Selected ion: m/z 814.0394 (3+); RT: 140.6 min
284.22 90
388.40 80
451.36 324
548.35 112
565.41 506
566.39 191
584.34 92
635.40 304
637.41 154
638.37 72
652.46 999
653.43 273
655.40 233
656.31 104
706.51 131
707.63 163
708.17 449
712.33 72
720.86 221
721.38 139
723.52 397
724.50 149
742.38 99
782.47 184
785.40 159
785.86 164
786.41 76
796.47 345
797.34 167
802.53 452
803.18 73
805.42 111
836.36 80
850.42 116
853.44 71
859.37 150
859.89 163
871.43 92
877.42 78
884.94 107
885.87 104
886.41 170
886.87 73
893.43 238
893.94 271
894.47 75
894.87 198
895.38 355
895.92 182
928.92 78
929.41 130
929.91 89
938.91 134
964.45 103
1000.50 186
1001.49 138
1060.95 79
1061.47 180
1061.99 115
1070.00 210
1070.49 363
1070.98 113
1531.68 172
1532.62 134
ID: TSIPNAASEEGDEDDWASNK[+304.2071]
Assignment confidence: 99%
Calculated mass: 2439.0998 Da
Mass error: -1.4 ppm
Explained intensity: 48%
Bonds covered: 12 of 19
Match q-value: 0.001
From protein: Wee1-like protein kinase (WEE1, P30291)
Organism: Homo sapiens
Order not fixed by the main ion series: T1-I3, P4-N5, G11-D15
Identified fragments:
284.22: b3-H2O+
451.36: y1+
548.35: y2-NH3+
565.41: y2+
584.34: b6+
637.41: b7-H2O+
652.46: y3+
653.43: y3+ M+1
655.40: b7+
656.31: b7+ M+1
706.51: y4-NH3+
720.86: y10++
723.52: y4+
724.50: y4+ M+1
742.38: b8+
785.40: y11++
853.44: b9-H2O+
859.37: b16++
871.43: b9+
893.43: y13++
928.92: y14++
964.45: y15++
1000.50: b10+
1001.49: b10+ M+1
1060.95: y17-H2O++
1070.00: y17++
1531.68: b15+
1532.62: b15+ M+1

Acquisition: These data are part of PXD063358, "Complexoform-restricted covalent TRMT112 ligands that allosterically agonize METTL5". The biological material was derived from Homo sapiens. Recorded for this sample: strain: Ramos; material: cells; extract: streptavidin enrichment of probe-labelled proteins (protein-directed ABPP); method: TMT multiplex, MS3, Orbitrap; multiplexed conditions: DMSO or competitors FWG-1A, FWG-1B, FWG-2A, FWG-2B (50 µM, 3 h) followed by alkyne probes FWG-3A, FWG-3B, FWG-4A, FWG-4B (10 µM, 1 h); fraction: 02. Proteins were proteolysed with trypsin. Peptide fragmentation: CID. Low-resolution MS/MS; allow 0.5 m/z on fragment masses.